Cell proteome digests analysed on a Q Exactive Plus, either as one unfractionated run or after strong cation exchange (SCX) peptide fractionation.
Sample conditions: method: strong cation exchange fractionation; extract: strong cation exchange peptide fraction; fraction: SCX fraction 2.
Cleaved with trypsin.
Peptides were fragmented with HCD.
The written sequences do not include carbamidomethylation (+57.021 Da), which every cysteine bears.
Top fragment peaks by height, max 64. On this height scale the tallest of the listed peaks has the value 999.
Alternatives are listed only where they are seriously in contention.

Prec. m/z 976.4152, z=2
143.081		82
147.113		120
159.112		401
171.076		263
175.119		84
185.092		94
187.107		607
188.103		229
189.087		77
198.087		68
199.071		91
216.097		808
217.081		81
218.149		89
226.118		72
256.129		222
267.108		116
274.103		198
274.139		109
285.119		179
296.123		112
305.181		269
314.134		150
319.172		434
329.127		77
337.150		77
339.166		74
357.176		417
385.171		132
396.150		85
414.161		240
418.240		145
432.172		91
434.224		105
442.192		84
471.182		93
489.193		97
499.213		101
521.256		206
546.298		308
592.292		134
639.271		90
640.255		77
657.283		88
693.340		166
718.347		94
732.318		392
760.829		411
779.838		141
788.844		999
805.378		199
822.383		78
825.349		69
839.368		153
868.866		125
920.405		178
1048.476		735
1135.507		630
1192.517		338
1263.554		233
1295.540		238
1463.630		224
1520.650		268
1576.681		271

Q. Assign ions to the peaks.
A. {"147.113": "y_1 +K", "218.149": "y_2 +A", "305.181": "y_3 +S", "434.224": "y_4 +E", "521.256": "y_5 +S", "592.292": "y_6 +A", "693.340": "y_7 +T", "822.383": "y_8 +E", "1048.476": "y_10 +PE", "1135.507": "y_11 +S", "1295.540": "y_12 +C", "1463.630": "y_14 +PA", "732.318": "y_14^2+", "1520.650": "y_15 +G", "760.829": "y_15^2+", "825.349": "y_16^2+ +E", "868.866": "y_17^2+ +S", "216.097": "b_2 +NT", "432.172": "b_4 +SE", "489.193": "b_5 +G", "657.283": "b_7 +PA", "198.087": "b_2-H2O", "199.071": "b_2-NH3", "285.119": "b_3-H2O", "414.161": "b_4-H2O", "471.182": "b_5-H2O", "639.271": "b_7-H2O", "640.255": "b_7-NH3", "188.103": "a_2", "171.076": "internal TS-H2O", "185.092": "internal SP", "189.087": "internal TS", "217.081": "internal SE", "226.118": "internal GPA", "274.103": "internal SEG", "296.123": "internal SPE-H2O", "314.134": "internal SPE", "329.127": "internal PAC"}

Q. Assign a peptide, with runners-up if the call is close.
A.
1. NTSEGPACSPEETASESAK	very high, 99%